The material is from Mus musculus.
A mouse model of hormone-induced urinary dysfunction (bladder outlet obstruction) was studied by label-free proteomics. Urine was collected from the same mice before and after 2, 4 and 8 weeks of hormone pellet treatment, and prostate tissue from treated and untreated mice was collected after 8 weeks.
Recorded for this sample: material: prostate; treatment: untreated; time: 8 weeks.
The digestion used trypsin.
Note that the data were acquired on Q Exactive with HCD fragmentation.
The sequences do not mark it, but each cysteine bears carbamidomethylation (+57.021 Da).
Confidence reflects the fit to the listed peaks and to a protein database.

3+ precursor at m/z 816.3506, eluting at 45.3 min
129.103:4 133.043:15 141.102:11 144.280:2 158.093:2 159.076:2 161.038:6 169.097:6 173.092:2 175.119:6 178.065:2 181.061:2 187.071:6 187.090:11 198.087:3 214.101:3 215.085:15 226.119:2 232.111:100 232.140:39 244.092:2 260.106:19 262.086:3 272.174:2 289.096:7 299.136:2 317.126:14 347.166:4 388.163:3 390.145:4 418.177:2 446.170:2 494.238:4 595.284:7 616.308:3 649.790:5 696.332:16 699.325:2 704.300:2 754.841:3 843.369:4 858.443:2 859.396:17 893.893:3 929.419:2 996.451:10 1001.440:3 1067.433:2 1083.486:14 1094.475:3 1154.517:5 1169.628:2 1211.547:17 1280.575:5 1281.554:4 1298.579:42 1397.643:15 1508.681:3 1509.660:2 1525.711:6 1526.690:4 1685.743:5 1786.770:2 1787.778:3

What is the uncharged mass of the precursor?
Subtract 1.00728 from the m/z and multiply the result by 3: 2446.030 Da.

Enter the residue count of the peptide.
It contains 23 residues.

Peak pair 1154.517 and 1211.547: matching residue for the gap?
Here the gap is 57.030, a match for glycine (G) with its residue mass of 57.021.

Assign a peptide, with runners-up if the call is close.
CVGEGSATCQVSGASHYTTFDGR, probability 99%

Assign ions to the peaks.
133.043 (a1) | 158.093 (y1-NH3) | 159.076 (int. SA) | 173.092 (int. AT) | 175.119 (y1) | 187.071 (int. GE) | 232.111 (a2) | 232.140 (y2) | 244.092 (int. GEG) | 260.106 (b2) | 262.086 (int. TC) | 289.096 (int. CQ) | 317.126 (b3) | 347.166 (y3) | 388.163 (int. CQV) | 390.145 (int. TCQ) | 418.177 (a4) | 446.170 (b4) | 494.238 (y4) | 595.284 (y5) | 649.790 (y12++) | 696.332 (y6) | 699.325 (y13++) | 754.841 (y14-NH3++) | 843.369 (y15++) | 859.396 (y7) | 893.893 (y16++) | 929.419 (y17++) | 996.451 (y8) | 1001.440 (y19++) | 1083.486 (y9) | 1094.475 (y21++) | 1154.517 (y10) | 1211.547 (y11) | 1280.575 (y12-H2O) | 1281.554 (y12-NH3) | 1298.579 (y12) | 1397.643 (y13) | 1508.681 (y14-NH3) | 1525.711 (y14) | 1685.743 (y15) | 1786.770 (y16) | 1787.778 (y16 iso1)

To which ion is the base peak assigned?
m/z 232.111 is due to a2, that is, the first 2 residues (CV), charge 1+, minus CO.